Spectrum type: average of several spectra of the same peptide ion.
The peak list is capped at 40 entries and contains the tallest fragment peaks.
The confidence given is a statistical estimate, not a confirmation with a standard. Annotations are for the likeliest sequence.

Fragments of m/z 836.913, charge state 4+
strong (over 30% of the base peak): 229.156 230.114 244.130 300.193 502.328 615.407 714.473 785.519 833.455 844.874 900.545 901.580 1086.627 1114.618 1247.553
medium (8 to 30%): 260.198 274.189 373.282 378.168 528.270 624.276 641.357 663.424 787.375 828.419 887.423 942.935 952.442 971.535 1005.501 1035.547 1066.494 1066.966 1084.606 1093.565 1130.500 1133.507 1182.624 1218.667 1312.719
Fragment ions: 260.20 is y2, 373.28 is y3, 502.33 is y4, 615.41 is y5, 714.47 is y6, 785.52 is y7, 900.55 is y8, 1086.63 is y9, 833.46 is b7, 230.11 is internal-TGA
Top candidate: IVLLHPC(+57.02)C(+57.02)HN(+0.98)PTGADLTN(+0.98)DQWDAVIEILK (90%)
PTMs: carbamidomethylation on C7, carbamidomethylation on C8, deamidation on N10 and deamidation on N18 | Chemical formula: C147H230N38O47S2 | Share of listed intensity explained: 38% | Cleavages seen: 9 of 28 | From protein: Aromatic-amino-acid aminotransferase (tyrB, P04693) | Location: 175-203 | Species: Escherichia coli | Order taken from the database: I1-C7, C8-Q20, L28-K29

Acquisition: The biological source of the sample is Escherichia coli. Fragmented using HCD.